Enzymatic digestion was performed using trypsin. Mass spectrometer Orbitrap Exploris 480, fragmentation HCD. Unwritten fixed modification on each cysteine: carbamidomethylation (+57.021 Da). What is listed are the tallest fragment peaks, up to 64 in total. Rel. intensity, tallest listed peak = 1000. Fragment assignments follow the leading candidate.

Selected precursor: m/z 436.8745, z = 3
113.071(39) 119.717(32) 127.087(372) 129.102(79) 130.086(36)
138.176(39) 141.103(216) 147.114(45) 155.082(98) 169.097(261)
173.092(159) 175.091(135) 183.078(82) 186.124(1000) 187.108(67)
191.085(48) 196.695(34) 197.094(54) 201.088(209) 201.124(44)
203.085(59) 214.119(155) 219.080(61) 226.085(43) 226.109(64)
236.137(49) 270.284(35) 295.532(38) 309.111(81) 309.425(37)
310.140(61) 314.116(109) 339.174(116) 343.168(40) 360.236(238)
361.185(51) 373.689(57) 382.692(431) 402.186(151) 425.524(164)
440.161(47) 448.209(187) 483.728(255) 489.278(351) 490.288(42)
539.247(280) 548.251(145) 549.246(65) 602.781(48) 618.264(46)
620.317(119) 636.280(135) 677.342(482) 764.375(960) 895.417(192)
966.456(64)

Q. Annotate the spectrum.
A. 147.114: y1 +K; 360.236: y3 +GR; 489.278: y4 +E; 620.317: y5 +M; 677.342: y6 +G; 339.174: y6(2+); 764.375: y7 +S; 382.692: y7(2+); 895.417: y8 +M; 448.209: y8(2+); 966.456: y9 +A; 483.728: y9(2+); 548.251: y10(2+) +E; 214.119: b2 +NV; 343.168: b3 +E; 129.102: y1-18; 130.086: y1-17; 236.137: y4-18(2+); 373.689: y7-18(2+); 539.247: y10-18(2+); 197.094: b2-17; 186.124: a2; 173.092: EA-28 internal; 175.091: AM-28 internal; 183.078: EA-18 internal; 191.085: MS-28 internal; 201.088: EA internal; 203.085: AM internal; 219.080: MS internal

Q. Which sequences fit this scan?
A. NVEAMSGMEGRK
Conf.: 99%

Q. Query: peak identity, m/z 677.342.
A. m/z 677.342 = y6; the last 6 residues (GMEGRK), charge 1+.

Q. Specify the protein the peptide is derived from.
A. Troponin I1, slow skeletal type (TNNI1, G1KC56, Anolis carolinensis), residues 162 to 173 (shared; other genes: 1).

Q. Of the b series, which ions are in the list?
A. b2 and b3.

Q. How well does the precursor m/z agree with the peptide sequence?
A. Using the theoretical m/z of 436.8727, one obtains an error of +4.2 ppm.